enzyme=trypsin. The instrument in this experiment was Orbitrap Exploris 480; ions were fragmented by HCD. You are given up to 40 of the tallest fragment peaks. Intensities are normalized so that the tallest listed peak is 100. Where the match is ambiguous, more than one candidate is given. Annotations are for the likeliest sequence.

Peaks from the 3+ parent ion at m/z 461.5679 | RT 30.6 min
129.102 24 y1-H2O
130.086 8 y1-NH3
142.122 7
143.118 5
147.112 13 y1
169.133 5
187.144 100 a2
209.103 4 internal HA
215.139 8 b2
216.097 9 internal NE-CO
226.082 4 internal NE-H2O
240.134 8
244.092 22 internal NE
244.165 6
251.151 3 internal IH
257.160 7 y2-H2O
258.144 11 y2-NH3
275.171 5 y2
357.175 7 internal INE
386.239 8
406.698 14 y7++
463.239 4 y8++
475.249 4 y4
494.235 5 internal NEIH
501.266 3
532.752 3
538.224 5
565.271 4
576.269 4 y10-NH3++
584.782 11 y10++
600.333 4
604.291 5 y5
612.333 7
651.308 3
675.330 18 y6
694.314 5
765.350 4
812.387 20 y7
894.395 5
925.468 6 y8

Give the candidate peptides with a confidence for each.
TINEIHAEAEQK (firm, 99%)
Looks chimeric with: KVSADVATPEPAAK, 3+, precursor 461.92. Ions: 386.24 (b4), 501.27 (b5), 600.33 (b6), 612.33 (y6)